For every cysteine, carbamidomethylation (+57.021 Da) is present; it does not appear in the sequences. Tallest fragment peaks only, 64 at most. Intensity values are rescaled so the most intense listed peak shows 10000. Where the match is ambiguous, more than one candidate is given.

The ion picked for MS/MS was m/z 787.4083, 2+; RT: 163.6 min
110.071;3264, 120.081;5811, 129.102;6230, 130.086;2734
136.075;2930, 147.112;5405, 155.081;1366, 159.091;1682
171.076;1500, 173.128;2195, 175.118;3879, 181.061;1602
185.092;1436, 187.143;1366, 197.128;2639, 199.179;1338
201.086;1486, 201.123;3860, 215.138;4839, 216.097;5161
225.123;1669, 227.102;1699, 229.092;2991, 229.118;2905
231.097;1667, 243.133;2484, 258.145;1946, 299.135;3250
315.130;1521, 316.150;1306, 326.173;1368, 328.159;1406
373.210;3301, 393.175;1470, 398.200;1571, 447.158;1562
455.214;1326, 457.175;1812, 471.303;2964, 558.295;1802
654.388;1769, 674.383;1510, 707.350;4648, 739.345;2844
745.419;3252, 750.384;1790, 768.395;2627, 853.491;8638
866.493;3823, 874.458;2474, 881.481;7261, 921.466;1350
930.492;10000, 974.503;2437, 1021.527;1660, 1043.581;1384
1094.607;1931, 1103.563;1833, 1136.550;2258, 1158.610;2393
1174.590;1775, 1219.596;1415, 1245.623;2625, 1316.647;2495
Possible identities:
  NTTVDLPSLM[Oxidation]LPEK: 90%
PTMs: oxidation on M10; Formula: C68H116N16O24S; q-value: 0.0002; Protein match: AT hook-containing transcription factor 1 (ahctf1, A0A8N7T6T7); Protein positions: 1384-1397; Measured neutral mass: 1572.802 Da
Assigned peaks:
129.102,y1-H2O
130.086,y1-NH3
147.112,y1
216.097,b2
258.145,y2-H2O
299.135,b3-H2O
316.150,internal TVD
326.173,internal DLP
373.210,y3
398.200,b4-H2O
558.295,internal PSLM[Oxidation]L
866.493,y8-CH4SO
930.492,y8
1043.581,y9
1094.607,y10-CH4SO
1158.610,y10
Looks chimeric with: IEGRPGASLPPM[Oxidation]DFEALESGLR (3+, m/z 786.73): y1 175.118, b2 243.133, y6 674.383, y7 745.419, b8 768.395, y8 874.458, b9 881.481, y9 1021.527, y10 1136.550

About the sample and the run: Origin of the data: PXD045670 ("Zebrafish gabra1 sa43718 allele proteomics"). Taxon: Danio rerio. TCA precipitation, PreOmics iST tryptic digestion, C18 nanoLC (180 min gradient), Q Exactive Plus DDA top10 positive mode, label-free spectral counts. Digestion protease: trypsin.